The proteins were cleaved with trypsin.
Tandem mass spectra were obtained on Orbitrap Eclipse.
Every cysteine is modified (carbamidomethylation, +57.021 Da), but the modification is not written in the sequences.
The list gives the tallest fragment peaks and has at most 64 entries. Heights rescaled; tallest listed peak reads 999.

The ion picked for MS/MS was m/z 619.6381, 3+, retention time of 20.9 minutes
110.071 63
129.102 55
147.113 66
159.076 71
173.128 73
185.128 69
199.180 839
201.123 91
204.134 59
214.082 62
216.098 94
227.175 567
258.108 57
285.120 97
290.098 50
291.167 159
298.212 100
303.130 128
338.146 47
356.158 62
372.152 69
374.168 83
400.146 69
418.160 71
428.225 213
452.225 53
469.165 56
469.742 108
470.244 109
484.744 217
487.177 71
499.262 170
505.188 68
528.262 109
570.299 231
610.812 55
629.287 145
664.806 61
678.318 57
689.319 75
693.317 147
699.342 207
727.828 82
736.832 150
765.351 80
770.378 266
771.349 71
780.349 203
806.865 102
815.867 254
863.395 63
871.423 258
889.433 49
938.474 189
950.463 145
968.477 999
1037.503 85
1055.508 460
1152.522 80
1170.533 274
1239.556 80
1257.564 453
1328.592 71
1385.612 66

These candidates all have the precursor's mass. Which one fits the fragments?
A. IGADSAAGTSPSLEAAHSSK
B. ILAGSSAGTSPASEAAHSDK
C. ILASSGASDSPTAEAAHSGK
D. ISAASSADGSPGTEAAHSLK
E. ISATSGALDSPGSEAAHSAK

Answer: C
For the b and y ions, the match counts are 1 for A, 9 for B, 26 for C, 2 for D and 3 for E.

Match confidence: 0.99
Identified fragments: 110.071 [imm(H)], 129.102 [y1-H2O], 147.113 [y1], 159.076 [int AS], 185.128 [int LA], 199.180 [a2], 204.134 [y2], 216.098 [int SGA], 227.175 [b2], 290.098 [int SDS], 291.167 [y3], 298.212 [b3], 303.130 [int ASSG], 428.225 [y4], 484.744 [y10^2], 499.262 [y5], 528.262 [y11^2], 570.299 [y6], 629.287 [y13^2], 664.806 [y14^2], 693.317 [y15^2], 699.342 [y7], 727.828 [y16-H2O^2], 736.832 [y16^2], 770.378 [y8], 771.349 [y17-H2O^2], 780.349 [y17^2], 806.865 [y18-H2O^2], 815.867 [y18^2], 863.395 [y19-H2O^2], 871.423 [y9], 889.433 [b10], 950.463 [y10-H2O], 968.477 [y10], 1037.503 [y11-H2O], 1055.508 [y11], 1152.522 [y12-H2O], 1170.533 [y12], 1239.556 [y13-H2O], 1257.564 [y13], 1328.592 [y14], 1385.612 [y15]